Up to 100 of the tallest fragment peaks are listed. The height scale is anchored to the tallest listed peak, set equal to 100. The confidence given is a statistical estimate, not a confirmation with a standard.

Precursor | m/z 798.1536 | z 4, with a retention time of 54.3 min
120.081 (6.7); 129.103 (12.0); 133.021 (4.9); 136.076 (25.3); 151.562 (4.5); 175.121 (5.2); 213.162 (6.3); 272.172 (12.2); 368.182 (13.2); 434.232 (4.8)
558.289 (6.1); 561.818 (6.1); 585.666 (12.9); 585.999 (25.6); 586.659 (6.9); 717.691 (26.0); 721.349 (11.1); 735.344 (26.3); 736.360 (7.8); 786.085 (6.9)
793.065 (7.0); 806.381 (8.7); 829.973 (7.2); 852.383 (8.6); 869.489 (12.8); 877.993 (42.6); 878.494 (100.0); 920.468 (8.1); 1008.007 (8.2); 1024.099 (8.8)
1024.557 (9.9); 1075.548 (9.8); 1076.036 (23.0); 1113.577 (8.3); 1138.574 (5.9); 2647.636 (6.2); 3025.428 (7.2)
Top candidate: RQAMAYMLDEDTVKKLFETIAPQYDGR [tentative]
Measured neutral mass: 3188.585 Da
Assigned peaks:
120.081 → imm(F)
136.076 → imm(Y)
175.121 → y1
368.182 → y6^2
558.289 → b5
721.349 → b6
735.344 → y6
806.381 → y7
852.383 → b7

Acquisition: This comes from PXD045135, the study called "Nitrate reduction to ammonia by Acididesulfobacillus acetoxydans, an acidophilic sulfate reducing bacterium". The sample was taken from Acididesulfobacillus acetoxydans. Digestion: trypsin. Instrument and fragmentation method: Orbitrap Exploris 480, HCD.